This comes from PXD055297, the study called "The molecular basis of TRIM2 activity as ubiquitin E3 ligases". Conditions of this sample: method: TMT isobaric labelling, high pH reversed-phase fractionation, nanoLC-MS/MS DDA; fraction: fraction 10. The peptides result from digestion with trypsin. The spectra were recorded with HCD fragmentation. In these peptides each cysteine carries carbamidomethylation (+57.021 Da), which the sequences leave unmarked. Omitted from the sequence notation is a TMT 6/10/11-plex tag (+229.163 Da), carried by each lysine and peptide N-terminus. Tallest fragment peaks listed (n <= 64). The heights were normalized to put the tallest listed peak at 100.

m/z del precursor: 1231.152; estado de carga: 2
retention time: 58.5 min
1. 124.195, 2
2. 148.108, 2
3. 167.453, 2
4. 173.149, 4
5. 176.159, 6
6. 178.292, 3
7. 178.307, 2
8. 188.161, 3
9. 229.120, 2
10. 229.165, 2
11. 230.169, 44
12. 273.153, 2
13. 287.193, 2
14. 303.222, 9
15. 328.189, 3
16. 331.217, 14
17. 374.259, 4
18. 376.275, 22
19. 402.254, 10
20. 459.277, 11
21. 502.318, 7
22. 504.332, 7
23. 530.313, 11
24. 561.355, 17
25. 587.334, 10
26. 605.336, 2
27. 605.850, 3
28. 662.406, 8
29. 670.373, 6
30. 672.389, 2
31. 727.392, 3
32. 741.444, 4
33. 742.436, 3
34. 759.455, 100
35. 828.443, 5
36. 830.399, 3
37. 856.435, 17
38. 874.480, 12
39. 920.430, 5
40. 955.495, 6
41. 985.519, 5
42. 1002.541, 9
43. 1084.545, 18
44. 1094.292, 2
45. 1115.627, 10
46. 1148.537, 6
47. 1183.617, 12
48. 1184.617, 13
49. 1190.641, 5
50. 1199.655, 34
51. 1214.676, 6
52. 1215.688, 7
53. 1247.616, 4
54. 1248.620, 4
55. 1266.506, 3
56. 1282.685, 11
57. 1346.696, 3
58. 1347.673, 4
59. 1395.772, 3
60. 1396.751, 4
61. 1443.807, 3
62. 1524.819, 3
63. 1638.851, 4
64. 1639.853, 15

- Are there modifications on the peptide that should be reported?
  Yes, as follows: oxidation on M6.

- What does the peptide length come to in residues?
  20 residues.

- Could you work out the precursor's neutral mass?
  2460.289 Da, obtained as 2 × (m/z − 1.00728).

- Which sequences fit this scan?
  TAGAGM[Oxidation]GEVEVVIQDPTGQK 0.99

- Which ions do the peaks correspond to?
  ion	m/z
int(EV)	229.12
cleaved tag	230.17
a1	303.22
int(VEV)	328.19
b1	331.22
a2	374.26
y1	376.28
b2	402.25
b3	459.28
a4	502.32
y2	504.33
b4	530.31
y3	561.36
b5	587.33
y4	662.41
b6-CH4SO	670.37
b7-CH4SO	727.39
y5-H2O	741.44
y5-NH3	742.44
y5	759.46
b8-CH4SO	856.44
y6	874.48
b8	920.43
y7-NH3	985.52
y7	1002.54
b10-CH4SO	1084.55
y8	1115.63
b10	1148.54
b11-CH4SO	1183.62
b11-CH4SO isotope	1184.62
y9	1214.68
y9 isotope	1215.69
b11	1247.62
b11 isotope	1248.62
b12-CH4SO	1282.69
b12	1346.70
b13-CH4SO	1395.77
b15-CH4SO	1638.85

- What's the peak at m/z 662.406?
  The annotation at m/z 662.406 is y4, which stands for the last 4 residues (TGQK), charge 1+.

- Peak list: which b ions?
  b1, b2, b3, b4, b5, b8, b10, b11 and b12.

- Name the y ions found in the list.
  y1, y2, y3, y4, y5, y6, y7, y8 and y9.

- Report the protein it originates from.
  Filamin-A (Flna, Q8BTM8, Mus musculus), residues 408 to 427.